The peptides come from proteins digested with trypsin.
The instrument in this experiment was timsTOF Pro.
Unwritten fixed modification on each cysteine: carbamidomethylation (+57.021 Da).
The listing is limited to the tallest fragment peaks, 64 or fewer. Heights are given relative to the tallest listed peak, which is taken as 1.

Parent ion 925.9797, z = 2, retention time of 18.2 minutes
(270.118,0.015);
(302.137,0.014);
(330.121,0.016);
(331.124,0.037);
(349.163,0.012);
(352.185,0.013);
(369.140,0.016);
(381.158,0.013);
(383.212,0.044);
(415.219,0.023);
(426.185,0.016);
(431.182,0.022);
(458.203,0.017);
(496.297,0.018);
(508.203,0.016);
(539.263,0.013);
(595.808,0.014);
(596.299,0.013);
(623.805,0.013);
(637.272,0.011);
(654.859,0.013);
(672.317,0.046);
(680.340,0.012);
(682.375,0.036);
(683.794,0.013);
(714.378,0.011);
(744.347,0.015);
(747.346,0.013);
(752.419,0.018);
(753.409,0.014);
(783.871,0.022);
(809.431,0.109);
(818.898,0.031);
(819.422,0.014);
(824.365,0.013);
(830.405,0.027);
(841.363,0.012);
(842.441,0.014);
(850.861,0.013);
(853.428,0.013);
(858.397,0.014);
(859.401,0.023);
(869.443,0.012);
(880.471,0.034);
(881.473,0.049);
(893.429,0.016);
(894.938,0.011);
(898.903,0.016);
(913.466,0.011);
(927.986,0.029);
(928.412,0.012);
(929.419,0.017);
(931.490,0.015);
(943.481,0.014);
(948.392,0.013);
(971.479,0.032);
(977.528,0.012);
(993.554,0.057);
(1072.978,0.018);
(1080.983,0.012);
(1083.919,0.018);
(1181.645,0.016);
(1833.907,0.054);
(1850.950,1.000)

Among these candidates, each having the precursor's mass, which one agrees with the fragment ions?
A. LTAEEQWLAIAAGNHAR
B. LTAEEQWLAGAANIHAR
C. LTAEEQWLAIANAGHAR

Answer: B

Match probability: 0.99
Peak assignments: 383.212 y3, 415.219 b4, 496.297 y4, 672.317 b6, 752.419 y7, 809.431 y8, 818.898 y15++, 830.405 b16-NH3++, 841.363 b7-NH3, 858.397 b7, 869.443 y16++, 880.471 y9, 943.481 a8, 971.479 b8, 993.554 y10, 1850.950 precursor